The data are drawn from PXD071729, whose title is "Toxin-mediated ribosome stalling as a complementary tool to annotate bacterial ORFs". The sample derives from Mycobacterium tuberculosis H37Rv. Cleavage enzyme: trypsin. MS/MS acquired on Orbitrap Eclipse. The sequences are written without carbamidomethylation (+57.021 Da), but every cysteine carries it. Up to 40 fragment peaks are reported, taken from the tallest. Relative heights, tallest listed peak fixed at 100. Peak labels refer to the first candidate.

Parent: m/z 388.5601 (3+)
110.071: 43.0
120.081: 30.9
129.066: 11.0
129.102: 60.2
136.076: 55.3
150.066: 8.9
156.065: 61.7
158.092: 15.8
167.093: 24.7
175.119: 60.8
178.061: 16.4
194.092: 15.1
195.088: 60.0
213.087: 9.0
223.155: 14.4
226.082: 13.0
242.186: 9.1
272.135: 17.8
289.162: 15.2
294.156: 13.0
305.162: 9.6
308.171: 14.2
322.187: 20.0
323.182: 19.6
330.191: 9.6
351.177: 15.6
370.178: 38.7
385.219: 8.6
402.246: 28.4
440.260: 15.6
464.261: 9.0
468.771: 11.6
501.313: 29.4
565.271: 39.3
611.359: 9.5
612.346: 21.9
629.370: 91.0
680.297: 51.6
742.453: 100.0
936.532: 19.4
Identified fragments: y1 +R (175.119), y2 +N (289.162), y3 +L (402.246), y4 +V (501.313), y5 +Q (629.370), y6 +I (742.453), y7 2+ +H (440.260), y8 +G (936.532), y8 2+ (468.771), b2 +AG (129.066), y1-NH3 (158.092), y2-NH3 (272.135), y3-NH3 (385.219), y5-NH3 (612.346), int GH-CO (167.093), int GH (195.088), int VGH (294.156), int GHI (308.171), int GVGH (351.177), imm. H (110.071)
Assignment: AGVGHIQVLNR
Confidence in the match: 99%
Alternatives: none close
Chemical formula: C50H86N18O14 | Explained intensity: 55% | Backbone bonds with an ion: 9 of 10 | Protein's organism: Mycobacterium tuberculosis | Order not fixed by the main ion series: A1-G2